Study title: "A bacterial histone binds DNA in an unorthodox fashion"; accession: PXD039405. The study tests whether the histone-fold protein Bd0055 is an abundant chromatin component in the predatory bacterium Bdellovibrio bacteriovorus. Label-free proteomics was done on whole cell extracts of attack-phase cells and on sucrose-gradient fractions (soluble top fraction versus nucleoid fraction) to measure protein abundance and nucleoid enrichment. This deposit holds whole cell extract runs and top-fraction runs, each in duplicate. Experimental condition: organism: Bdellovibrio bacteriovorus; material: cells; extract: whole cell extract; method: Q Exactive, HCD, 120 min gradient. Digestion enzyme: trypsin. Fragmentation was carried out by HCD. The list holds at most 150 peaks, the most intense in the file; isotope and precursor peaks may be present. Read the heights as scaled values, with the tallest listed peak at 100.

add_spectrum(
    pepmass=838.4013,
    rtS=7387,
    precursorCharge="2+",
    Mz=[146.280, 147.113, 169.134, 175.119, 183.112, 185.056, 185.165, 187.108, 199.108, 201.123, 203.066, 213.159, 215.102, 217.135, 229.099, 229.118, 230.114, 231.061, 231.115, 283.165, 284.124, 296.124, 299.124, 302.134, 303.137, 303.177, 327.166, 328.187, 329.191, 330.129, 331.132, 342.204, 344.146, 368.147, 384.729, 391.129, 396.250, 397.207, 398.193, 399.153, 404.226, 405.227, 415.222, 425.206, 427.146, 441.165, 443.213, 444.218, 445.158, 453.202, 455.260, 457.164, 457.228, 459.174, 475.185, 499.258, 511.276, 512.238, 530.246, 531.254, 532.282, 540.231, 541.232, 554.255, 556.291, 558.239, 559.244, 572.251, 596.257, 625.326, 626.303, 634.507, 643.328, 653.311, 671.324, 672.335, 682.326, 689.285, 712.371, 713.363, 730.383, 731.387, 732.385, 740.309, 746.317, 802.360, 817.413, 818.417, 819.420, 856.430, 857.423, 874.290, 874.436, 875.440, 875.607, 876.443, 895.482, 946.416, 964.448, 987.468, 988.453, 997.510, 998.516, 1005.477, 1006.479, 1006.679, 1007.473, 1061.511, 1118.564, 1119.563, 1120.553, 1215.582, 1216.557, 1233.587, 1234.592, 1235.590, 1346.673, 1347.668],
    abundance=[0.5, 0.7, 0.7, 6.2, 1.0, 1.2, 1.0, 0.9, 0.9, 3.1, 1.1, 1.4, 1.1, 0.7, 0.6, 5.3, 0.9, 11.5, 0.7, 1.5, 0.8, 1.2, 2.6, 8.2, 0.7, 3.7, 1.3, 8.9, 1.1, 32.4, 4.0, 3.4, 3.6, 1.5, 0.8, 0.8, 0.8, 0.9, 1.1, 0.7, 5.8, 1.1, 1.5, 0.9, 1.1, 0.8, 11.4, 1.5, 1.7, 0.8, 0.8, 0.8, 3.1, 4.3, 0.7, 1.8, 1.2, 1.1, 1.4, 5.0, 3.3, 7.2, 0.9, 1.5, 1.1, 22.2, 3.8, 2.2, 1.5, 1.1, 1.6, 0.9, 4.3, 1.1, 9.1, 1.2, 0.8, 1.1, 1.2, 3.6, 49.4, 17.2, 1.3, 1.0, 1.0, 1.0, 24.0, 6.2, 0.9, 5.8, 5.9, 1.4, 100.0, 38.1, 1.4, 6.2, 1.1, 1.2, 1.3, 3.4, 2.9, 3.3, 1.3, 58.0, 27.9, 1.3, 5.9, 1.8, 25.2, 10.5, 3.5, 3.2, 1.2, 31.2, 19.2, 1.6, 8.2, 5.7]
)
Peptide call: DDVLDLMGSPTQTQR - near certain, 99%
Modified residues: none
Elemental formula: C68H114N20O27S
Calculated mass: 1674.7883 Da
Mass error: -0.2 ppm
Explained intensity: 87%
Bond coverage: 12 of 14
Protein match: Outer membrane protein assembly factor BamE domain-containing protein (B9G79_16945, A0A1Z3NCD8)
Protein's organism: Bdellovibrio bacteriovorus
Neutral mass: 1674.788 Da
Assigned peaks:
mz,ion
175.119,y1
185.165,int. VL-28
187.108,int. DV-28
199.108,int. PT
201.123,int. LD-28
203.066,a2
213.159,int. VL
215.102,int. DV
229.118,int. LD
230.114,int. TQ
231.061,b2
302.134,a3
303.137,a3 iso1
303.177,y2
327.166,int. PTQ
328.187,int. DVL
329.191,int. DVL iso1
330.129,b3
331.132,b3 iso1
342.204,int. LDL
404.226,y3
405.227,y3 iso1
425.206,b4-18
443.213,b4
444.218,b4 iso1
530.246,a5
532.282,y4
540.231,b5-18
541.232,b5-18 iso1
558.239,b5
559.244,b5 iso1
643.328,a6
653.311,b6-18
671.324,b6
712.371,y6-18
713.363,y6-17
730.383,y6
731.387,y6 iso1
732.385,y6 iso2
802.360,b7
817.413,y7
818.417,y7 iso1
819.420,y7 iso2
856.430,y8-18
874.436,y8
875.440,y8 iso1
876.443,y8 iso2
946.416,b9
987.468,y9-18
988.453,y9-17
1005.477,y9
1006.479,y9 iso1
1118.564,y10
1119.563,y10 iso1
1215.582,y11-18
1216.557,y11-17
1233.587,y11
1234.592,y11 iso1
1235.590,y11 iso2
1346.673,y12
1347.668,y12 iso1